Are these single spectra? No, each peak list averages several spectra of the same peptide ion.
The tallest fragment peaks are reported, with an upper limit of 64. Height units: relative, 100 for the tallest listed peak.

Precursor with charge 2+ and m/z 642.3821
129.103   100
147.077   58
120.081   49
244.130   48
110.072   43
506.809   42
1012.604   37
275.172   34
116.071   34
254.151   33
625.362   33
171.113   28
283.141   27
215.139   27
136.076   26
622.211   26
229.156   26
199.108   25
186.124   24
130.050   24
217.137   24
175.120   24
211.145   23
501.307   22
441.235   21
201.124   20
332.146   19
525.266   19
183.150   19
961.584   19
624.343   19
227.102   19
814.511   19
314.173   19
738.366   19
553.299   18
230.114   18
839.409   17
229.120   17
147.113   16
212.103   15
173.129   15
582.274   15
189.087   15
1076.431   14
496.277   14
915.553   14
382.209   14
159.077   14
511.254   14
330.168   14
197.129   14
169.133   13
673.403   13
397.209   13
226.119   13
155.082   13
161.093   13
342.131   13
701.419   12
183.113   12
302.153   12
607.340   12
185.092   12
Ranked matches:
1) ASLPTIELALKQ, probability 99%
Mods: none
Molecular formula: C58H102N14O18
Monoisotopic mass: 1282.7497 Da
Cleavages seen: 7 of 11
Organism: Escherichia coli
Stretches of unproven order: A1-S2, E7-L10
Fragment assignments: 147.077 y1+ | 506.809 y9++ | 1012.604 y9+ | 275.172 y2+ | 254.151 b3-H2O+ | 130.050 y1-NH3+ | 814.511 y7+ | 915.553 y8+ | 159.077 b2+ | 701.419 y6+

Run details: Sample source (organism): Escherichia coli. These are HCD spectra.